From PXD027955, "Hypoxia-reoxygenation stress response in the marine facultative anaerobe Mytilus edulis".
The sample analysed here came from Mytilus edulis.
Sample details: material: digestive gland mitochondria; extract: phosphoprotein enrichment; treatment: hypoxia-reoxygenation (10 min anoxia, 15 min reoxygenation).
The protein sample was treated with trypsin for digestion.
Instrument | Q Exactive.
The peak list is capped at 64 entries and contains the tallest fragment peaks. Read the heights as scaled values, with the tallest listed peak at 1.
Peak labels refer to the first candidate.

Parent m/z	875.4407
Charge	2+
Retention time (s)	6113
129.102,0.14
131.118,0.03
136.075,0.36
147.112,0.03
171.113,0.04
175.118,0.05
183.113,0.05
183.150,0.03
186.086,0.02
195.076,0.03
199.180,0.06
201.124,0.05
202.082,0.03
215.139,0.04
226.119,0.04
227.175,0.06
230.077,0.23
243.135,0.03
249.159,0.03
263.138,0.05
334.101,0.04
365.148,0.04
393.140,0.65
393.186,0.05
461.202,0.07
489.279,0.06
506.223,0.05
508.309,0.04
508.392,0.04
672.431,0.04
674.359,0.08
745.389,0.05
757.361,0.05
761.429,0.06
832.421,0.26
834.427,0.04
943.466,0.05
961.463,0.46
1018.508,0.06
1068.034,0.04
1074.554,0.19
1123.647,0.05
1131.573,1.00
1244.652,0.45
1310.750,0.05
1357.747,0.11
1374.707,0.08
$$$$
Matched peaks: 175.118: y1+, 489.279: y4+, 674.359: y6+, 745.389: y7+, 832.421: y8+, 961.463: y9+, 1074.554: y10+, 1131.573: y11+, 1244.652: y12+, 1357.747: y13+, 230.077: b2+, 393.140: b3+, 506.223: b4+, 943.466: y9-H2O+, 202.082: a2+, 365.148: a3+, 171.113: int(LG), 183.113: int(SI-H2O), 186.086: int(AN), 199.180: int(LL-CO), 201.124: int(SI), 215.139: int(IE-CO), 227.175: int(LL), 243.135: int(IE), 136.075: Y immonium
Candidate: NDYLLGIESANASINR
Assignment confidence: firm, 99%
Lower-ranked matches: none
Formula: C74H120N22O27 | Calculated monoisotopic mass: 1748.8693 Da | Bond coverage: 11 of 15 | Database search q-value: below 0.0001